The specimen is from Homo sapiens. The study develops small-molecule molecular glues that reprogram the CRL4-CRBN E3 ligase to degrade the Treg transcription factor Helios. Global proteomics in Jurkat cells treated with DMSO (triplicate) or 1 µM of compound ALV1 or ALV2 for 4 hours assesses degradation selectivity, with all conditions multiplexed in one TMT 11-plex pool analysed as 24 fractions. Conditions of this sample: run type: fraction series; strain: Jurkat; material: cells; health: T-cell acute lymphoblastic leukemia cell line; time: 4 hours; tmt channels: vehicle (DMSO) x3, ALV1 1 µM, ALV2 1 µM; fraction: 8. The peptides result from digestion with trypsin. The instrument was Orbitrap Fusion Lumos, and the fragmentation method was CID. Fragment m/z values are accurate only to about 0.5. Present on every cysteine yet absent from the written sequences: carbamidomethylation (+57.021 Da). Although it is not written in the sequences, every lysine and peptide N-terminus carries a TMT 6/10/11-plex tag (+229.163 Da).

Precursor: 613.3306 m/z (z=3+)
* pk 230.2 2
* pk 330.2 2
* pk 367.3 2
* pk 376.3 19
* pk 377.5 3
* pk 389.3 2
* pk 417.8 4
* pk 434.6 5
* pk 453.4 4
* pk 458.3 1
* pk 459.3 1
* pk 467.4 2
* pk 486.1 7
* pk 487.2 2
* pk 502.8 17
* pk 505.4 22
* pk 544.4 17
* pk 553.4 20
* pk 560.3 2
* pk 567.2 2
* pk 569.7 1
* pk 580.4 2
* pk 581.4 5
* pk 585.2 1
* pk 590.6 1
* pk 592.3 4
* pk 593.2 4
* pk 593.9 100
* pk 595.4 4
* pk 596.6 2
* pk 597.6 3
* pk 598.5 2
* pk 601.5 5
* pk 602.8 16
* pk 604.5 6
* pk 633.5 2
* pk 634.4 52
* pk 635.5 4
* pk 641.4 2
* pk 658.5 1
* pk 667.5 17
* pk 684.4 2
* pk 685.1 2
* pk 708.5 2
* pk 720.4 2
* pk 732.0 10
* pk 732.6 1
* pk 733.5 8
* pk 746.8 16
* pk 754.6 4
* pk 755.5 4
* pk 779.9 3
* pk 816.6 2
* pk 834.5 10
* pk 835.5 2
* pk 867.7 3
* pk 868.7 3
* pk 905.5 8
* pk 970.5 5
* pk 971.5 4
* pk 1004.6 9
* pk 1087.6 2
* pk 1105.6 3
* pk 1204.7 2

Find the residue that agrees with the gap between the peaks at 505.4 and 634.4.
The spacing comes out at 129.0. That corresponds to glutamate (E), residue mass 129.0.

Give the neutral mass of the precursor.
1836.970 Da. Working: subtract the proton mass 1.00728 from the m/z, then multiply by 3.

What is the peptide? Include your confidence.
MPDFGQVTVEEK - 0.99

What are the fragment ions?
{"y1": 376.3, "y2": 505.4, "y3": 634.4, "y4": 733.5, "y4(2+)": 367.3, "y5": 834.5, "y5(2+)": 417.8, "y6(2+)": 467.4, "y9(2+)": 633.5, "b2": 458.3, "b4": 720.4, "b6": 905.5, "b6(2+)": 453.4, "b7": 1004.6, "b7(2+)": 502.8, "b8": 1105.6, "b8(2+)": 553.4, "b9": 1204.7, "b9(2+)": 602.8, "b10(2+)": 667.5, "b11(2+)": 732.0, "b8-18": 1087.6, "b8-18(2+)": 544.4, "b9-18(2+)": 593.9, "y3 iso1": 635.5, "y5 iso1": 835.5}

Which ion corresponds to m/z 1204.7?
The peak at m/z 1204.7 comes from b9, that is, the first 9 residues (MPDFGQVTV), charge 1+.

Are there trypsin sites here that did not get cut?
None.

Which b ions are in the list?
b2, b4, b6, b7, b8, b9, b10 and b11.